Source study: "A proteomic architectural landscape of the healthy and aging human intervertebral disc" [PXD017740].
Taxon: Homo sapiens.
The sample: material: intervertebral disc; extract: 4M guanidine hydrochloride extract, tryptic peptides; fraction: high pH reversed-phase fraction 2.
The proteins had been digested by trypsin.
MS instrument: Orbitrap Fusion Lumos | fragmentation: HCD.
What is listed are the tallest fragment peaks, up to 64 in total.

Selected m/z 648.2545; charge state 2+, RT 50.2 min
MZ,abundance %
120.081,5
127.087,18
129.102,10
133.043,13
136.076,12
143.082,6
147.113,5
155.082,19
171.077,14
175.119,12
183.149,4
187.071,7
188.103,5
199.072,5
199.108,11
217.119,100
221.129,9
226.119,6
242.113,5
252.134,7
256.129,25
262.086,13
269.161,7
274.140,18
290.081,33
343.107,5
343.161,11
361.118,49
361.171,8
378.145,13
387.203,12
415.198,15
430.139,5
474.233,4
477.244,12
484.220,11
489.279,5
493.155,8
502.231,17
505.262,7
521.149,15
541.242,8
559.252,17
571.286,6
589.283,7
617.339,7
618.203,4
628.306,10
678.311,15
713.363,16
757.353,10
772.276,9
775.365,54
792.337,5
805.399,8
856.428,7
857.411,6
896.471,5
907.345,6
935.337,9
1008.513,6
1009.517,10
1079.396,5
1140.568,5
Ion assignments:
217.119,y2 +PT
274.140,y3 +G
361.171,y4 +S
678.311,y7 +PGY
775.365,y8 +P
290.081,b2 +C[+57.0215]E
361.118,b3 +A
521.149,b4 +C[+57.0215]
618.203,b5 +P
772.276,b7 +PG
935.337,b8 +Y
1079.396,b10 +SG
199.108,y2-H2O
256.129,y3-H2O
343.161,y4-H2O
757.353,y8-H2O
343.107,b3-H2O
133.043,a1
262.086,a2
493.155,a4
907.345,a8
127.087,internal PG-CO
155.082,internal PG
242.113,internal SGP
252.134,internal PPG
415.198,internal PPGY
502.231,internal PPGYS
559.252,internal PPGYSG
136.076,immonium Y
Call: C[+57.0215]EAC[+57.0215]PPGYSGPT
Conf.: confident
Mods: carbamidomethylation on C1 and carbamidomethylation on C4; Chemical formula: C53H78N14O20S2; Calculated mass: 1294.4958 Da; Precursor error: -1.1 ppm; Explained intensity: 66%; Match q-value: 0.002; Precursor neutral mass: 1294.494 Da; Peptide ends: one end was not made by the enzyme; Order not fixed by the main ion series: C1-E2, P6-G7, P11-T12